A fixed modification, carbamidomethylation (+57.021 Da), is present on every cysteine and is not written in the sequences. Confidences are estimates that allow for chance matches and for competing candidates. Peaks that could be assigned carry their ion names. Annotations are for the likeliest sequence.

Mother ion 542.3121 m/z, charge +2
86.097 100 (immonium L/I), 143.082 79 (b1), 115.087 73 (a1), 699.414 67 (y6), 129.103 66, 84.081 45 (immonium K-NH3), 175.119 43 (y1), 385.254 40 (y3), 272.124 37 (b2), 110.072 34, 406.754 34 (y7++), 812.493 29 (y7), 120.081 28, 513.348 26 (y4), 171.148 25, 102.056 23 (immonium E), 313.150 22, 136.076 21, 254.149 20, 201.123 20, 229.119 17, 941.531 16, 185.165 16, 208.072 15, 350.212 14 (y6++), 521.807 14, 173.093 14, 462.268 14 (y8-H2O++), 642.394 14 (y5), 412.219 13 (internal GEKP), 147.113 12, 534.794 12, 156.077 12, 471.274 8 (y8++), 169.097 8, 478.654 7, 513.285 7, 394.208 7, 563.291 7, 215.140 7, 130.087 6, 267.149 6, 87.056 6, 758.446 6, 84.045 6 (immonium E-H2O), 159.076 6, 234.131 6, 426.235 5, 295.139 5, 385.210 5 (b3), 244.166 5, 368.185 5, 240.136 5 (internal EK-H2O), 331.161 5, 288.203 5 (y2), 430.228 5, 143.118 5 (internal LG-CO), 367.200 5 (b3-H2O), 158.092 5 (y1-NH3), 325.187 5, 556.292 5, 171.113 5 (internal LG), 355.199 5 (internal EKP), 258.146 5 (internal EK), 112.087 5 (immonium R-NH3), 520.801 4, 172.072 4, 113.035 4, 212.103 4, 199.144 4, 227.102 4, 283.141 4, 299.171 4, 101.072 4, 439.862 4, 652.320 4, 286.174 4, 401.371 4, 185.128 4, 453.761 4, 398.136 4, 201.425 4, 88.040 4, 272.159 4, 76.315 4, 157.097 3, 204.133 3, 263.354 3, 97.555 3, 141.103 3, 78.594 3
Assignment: (carb)-VELGEKPLR (almost certain, 99%)
Mods: carbamylation on the N-terminus; Molecular formula: C47H82N14O15; Matched intensity: 55%; Cleavages seen: 8 of 8; From protein: Extended synaptotagmin-1 (ESYT1, Q9BSJ8); Position in protein: 184-192; Organism: Homo sapiens; Observed mass: 1082.610 Da; Stretches of unproven order: none

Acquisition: The sample was taken from Homo sapiens. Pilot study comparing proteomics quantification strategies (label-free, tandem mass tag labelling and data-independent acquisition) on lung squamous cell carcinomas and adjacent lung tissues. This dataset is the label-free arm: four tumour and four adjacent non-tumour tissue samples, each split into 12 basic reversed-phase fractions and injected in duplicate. Sample conditions: material: lung tissue; clinical group: adjacent non-tumor lung; method: label-free LC-MS/MS, Q Exactive, basic reversed-phase fractionation; fraction: bRPLC fraction 04. The protease used was trypsin. Ions fragmented via HCD.